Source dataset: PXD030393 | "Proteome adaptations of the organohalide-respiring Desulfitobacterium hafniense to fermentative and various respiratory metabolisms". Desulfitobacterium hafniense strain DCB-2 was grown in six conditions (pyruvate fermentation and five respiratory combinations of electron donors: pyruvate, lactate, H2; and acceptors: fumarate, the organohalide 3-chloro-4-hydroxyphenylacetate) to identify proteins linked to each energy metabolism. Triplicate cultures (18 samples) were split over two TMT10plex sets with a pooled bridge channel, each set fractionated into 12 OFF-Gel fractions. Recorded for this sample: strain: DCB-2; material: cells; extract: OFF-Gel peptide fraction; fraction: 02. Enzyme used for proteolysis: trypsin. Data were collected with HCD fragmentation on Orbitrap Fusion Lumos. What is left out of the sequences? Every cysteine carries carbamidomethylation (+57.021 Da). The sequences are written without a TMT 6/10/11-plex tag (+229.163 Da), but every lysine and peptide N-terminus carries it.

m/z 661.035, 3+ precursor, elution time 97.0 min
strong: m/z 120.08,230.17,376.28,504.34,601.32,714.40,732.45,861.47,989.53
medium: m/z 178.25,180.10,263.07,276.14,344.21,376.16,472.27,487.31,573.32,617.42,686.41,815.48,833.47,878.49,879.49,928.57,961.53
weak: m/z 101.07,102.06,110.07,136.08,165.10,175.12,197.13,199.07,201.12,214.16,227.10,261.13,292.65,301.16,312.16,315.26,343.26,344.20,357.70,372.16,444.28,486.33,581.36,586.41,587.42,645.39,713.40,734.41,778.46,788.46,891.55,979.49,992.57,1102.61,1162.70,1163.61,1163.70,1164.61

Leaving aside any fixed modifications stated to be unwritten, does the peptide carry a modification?
Yes - oxidation on M8.

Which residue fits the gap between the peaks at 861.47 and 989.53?
Gap of 128.06 observed, consistent with residue mass 128.06 for glutamine (Q).

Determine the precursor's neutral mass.
The calculation (m/z − 1.00728) × 3 returns 1980.083 Da.

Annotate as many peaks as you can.
imm Q 101.07, imm E 102.06, imm F 120.08, intact tag 230.17, int. LM(+15.99) 261.13, int. M(+15.99)D 263.07, int. FQ 276.14, b1 344.21, int. LM(+15.99)D 376.16, y1 376.28, a2 444.28, b2 472.27, y2-H2O 486.33, y2-NH3 487.31, y2 504.34, a3 573.32, b3 601.32, y3 617.42, a4 686.41, b4 714.40, y4 732.45, y5-CH4SO 815.48, a5 833.47, b5 861.47, y5 879.49, y6-CH4SO 928.57, a6 961.53, b6 989.53, y6 992.57, b7 1102.61

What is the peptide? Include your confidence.
- NQEIFQLM(+15.99)DLQK, 99%

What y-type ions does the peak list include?
y1, y2, y3, y4, y5 and y6.